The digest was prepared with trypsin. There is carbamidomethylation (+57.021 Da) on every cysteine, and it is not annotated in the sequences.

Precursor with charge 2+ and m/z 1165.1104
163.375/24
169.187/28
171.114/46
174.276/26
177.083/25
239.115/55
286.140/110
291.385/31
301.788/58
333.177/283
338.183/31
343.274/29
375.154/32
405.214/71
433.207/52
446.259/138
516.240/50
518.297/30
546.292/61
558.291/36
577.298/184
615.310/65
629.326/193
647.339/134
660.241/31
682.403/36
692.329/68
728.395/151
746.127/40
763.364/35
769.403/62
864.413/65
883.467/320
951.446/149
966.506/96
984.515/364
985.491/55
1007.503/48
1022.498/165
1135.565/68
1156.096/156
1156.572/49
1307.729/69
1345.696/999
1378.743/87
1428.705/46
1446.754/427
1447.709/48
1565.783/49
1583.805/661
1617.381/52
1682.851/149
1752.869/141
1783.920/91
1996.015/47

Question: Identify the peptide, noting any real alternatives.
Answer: AVDFLTVHTPLLASTADMIGEK
Certainty: 0.99

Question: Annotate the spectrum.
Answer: y3 = 333.177 | y4 = 446.259 | y5 = 577.298 | y6 = 692.329 | y7 = 763.364 | y8 = 864.413 | y9 = 951.446 | y11 = 1135.565 | y13 = 1345.696 | y14 = 1446.754 | y15 = 1583.805 | y17 = 1783.920 | b2 = 171.114 | b3 = 286.140 | b4 = 433.207 | b5 = 546.292 | b6 = 647.339 | b8 = 883.467 | b9 = 984.515 | b12 = 1307.729 | y15-H2O = 1565.783 | b6-H2O = 629.326 | b7-H2O = 728.395 | b9-H2O = 966.506 | a4 = 405.214 | a5 = 518.297 | p-H2O²⁺ = 1156.096 | int. HT = 239.115 | int. TVH = 338.183 | int. STAD = 375.154

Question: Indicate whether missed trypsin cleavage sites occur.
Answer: There are none.

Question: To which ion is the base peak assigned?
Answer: Peak at m/z 1345.696, assigned y13: the last 13 residues (PLLASTADMIGEK), charge 1+.